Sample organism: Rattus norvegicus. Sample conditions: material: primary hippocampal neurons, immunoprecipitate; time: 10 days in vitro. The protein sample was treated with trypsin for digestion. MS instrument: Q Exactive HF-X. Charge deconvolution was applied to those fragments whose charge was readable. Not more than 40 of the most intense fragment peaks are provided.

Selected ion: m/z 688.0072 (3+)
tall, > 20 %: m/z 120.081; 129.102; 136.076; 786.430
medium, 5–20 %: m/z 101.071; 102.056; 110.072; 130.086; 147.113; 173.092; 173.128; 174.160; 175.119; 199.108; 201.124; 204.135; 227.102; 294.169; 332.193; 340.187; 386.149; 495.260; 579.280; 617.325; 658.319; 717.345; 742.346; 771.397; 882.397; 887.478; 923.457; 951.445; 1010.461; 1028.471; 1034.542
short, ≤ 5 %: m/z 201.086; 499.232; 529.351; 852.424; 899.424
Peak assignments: 101.071 Q immonium; 102.056 E immonium; 120.081 F immonium; 136.076 Y immonium; 175.119 y1; 199.108 internal TP; 386.149 internal PC[+57.0215]Q; 499.232 internal PC[+57.0215]QL; 529.351 y4; 579.280 b5; 742.346 b6; 786.430 y6; 882.397 b8-H2O; 887.478 y7; 1010.461 b9-H2O; 1028.471 b9; 1034.542 y8
Interpretation: KYESAYGTQFTPC[+57.0215]QLLR
Reliability: 90%
Modified residues: carbamidomethylation on C13; Monoisotopic mass: 2060.9990 Da; Precursor mass error: +0.4 ppm; Share of listed intensity explained: 60%; Bonds covered: 7 of 16; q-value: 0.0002; Observed mass: 2061.000 Da; Order taken from the database: K1-A5, G7-Q9, P12-C13, Q14-L16